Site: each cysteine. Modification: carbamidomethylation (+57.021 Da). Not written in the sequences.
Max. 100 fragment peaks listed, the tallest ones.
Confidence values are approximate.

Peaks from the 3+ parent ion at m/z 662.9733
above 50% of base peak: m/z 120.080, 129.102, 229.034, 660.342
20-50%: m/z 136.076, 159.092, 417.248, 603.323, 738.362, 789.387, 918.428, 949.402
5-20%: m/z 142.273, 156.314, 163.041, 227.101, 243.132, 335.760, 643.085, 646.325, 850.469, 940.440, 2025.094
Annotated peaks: 120.080 is immonium F | 159.092 is immonium W | 417.248 is y3 | 603.323 is y4 | 660.342 is y5 | 738.362 is b5 | 789.387 is y6 | 918.428 is y7 | 940.440 is b7
What it could be:
#1 KFFWEMAEEEGWIRE, probability 0.99
PTMs: none; Molecular formula: C93H127N21O26S; Precursor mass error: -0.1 ppm; Bond coverage: 7 of 14; Protein: Spectrin beta chain, non-erythrocytic 1 (SPTBN1, Q01082); Species: Homo sapiens; Measured neutral mass: 1985.898 Da; Residues whose order the peaks leave open: K1-E5, M6-A7, I13-E15

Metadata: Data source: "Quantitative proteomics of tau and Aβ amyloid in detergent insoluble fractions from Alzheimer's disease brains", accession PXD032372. The sample originates from Homo sapiens. Recorded for this sample: material: frontal cortex; clinical group: Alzheimer's disease. Proteolysis was carried out with Lys-N. Instrument and fragmentation method: Orbitrap Eclipse, HCD.